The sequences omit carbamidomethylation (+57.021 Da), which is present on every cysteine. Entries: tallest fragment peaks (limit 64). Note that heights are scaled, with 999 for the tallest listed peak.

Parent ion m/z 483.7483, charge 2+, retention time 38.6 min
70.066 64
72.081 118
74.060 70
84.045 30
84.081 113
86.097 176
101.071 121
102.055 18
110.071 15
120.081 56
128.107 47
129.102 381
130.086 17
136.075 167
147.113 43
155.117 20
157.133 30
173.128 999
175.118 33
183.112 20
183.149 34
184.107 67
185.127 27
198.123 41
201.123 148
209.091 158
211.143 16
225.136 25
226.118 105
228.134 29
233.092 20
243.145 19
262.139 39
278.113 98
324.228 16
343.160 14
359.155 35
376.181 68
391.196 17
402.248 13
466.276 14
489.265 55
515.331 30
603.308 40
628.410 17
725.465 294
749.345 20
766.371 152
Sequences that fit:
1) TVYNLNDK | 85%
2) something else | 15%
Molecular formula: C42H67N11O15
Monoisotopic mass: 965.4818 Da
Error: +0.2 ppm
Intensity explained: 68%
Backbone bonds with an ion: 6 of 7
Residues the ladder does not order: T1-V2
Fragment ions:
* 72.08 = imm V
* 74.06 = a1+
* 84.08 = imm K-NH3
* 86.10 = imm L/I
* 129.10 = y1-H2O+
* 130.09 = y1-NH3+
* 136.08 = imm Y
* 147.11 = y1+
* 173.13 = a2+
* 183.11 = b2-H2O+
* 201.12 = b2+
* 228.13 = internal NL
* 262.14 = y2+
* 278.11 = internal YN
* 343.16 = internal LND
* 359.16 = y3-NH3+
* 376.18 = y3+
* 391.20 = internal YNL
* 489.27 = y4+
* 603.31 = y5+
* 749.35 = y6-NH3+
* 766.37 = y6+

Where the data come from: Sample organism: Homo sapiens. The sample: material: cultured cells; fraction: HILIC fraction 11. Proteolysis: trypsin. Ions fragmented via HCD.